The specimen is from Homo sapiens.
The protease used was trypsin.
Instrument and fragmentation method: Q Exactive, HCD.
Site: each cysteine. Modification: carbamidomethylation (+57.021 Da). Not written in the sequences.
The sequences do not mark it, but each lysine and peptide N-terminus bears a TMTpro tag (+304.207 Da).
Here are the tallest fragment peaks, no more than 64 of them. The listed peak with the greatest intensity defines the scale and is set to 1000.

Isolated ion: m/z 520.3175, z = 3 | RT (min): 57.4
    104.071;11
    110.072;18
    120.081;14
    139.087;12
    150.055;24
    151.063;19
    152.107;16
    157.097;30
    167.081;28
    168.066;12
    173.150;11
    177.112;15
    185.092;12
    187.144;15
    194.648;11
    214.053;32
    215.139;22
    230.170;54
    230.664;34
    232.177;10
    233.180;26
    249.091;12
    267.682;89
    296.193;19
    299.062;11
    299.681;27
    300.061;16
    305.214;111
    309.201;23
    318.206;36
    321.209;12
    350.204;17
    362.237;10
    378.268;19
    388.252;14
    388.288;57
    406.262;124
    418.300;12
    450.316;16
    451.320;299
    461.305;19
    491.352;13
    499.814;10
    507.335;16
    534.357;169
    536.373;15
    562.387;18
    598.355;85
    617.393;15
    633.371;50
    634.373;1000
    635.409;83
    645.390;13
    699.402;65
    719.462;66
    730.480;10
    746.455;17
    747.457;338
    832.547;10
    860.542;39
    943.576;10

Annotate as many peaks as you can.
451.320 = y1+; 598.355 = y2+; 299.681 = y2++; 699.402 = y3+; 350.204 = y3++; 406.262 = b1+; 634.373 = b3+; 747.457 = b4+; 860.542 = b5+; 534.357 = y2-CH4SO+; 267.682 = y2-CH4SO++; 635.409 = y3-CH4SO+; 318.206 = y3-CH4SO++; 943.576 = b6-H2O+; 378.268 = a1+; 491.352 = a2+; 719.462 = a4+; 832.547 = a5+; 187.144 = LT-CO internal; 215.139 = LT internal; 249.091 = TM[Oxidation] internal; 305.214 = cleaved tag

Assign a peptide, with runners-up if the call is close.
TLDLLTM[Oxidation]K
Chance of being right: 99%

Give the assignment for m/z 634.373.
Ion b3+ is the peak at m/z 634.373: the first 3 residues (TLD), charge 1+.